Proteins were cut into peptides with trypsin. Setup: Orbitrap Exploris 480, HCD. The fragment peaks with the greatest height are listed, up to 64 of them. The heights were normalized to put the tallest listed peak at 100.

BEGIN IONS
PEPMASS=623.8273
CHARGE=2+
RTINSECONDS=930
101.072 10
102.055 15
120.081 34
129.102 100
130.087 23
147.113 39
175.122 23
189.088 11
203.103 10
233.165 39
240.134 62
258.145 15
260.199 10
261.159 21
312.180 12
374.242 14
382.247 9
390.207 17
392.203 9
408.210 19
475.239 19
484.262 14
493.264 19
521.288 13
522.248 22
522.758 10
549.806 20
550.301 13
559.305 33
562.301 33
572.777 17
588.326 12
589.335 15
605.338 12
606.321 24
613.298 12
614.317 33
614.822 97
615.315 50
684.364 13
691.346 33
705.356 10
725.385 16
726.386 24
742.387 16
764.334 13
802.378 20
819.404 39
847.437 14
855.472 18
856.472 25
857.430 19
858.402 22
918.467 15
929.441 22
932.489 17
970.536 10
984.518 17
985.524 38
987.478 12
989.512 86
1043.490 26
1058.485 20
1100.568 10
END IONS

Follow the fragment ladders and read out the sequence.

Taking the precursor at m/z 623.8273 with its charge of 2+, we get a neutral mass of 1245.640 Da.

Stepping through the y ions from the C-terminus, beginning from water plus a proton (19.018):
y1 147.113: +128.095 = K
y2 260.199: +113.086 = L/I
y3 374.242: +114.043 = N
y5 562.301: +188.059 = a gap that may be G + M (this step gives no order)
y6 691.346: +129.045 = E
y7 819.404: +128.058 = Q
y8 932.489: +113.085 = L/I
y9 989.512: +57.023 = G
The last y ion falls 257.14 short of MH+, which corresponds to a gap that may be A + W, or E + K, or R + T (this step gives no order)

b ladder, starting at 1.007 for a proton, read from the N-terminus:
b2 258.145: +257.138 = a gap that may be E + K, or R + T (this step gives no order)
b? 742.387: +484.242 = a stretch that the mass alone does not identify

Between the cleavages of b 742.387 and y 562.301, by the precursor mass: 57.03 = G
Between the cleavages of b 742.387 and y 374.242, by the precursor mass: 131.03 = M

Result: <257.138>GLQEGMNLK, incomplete where a mass is shown. Leu and Ile weigh the same, so both are written L.

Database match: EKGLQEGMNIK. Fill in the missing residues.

257.138: EK, 257.138 by calculation
Calculated mass 1245.639 Da; observed 1245.640 Da.

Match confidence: 0.99
Fragment matches: 129.102 [y1-H2O]; 614.822 [precursor-H2O²⁺]; 989.512 [y9]; 240.134 [b2-H2O]; 615.315 [precursor-NH3²⁺]; 147.113 [y1]; 819.404 [y7]; 691.346 [y6]; 562.301 [y5]; 559.305 [y10²⁺]; 130.087 [y1-NH3]; 802.378 [y7-NH3]; 932.489 [y8]; 742.387 [b7]; 258.145 [b2]; 102.055 [a1]; 374.242 [y3]; 550.301 [y10-H2O²⁺]; 1100.568 [y10-NH3]; 101.072 [Imm-Q]; 260.199 [y2]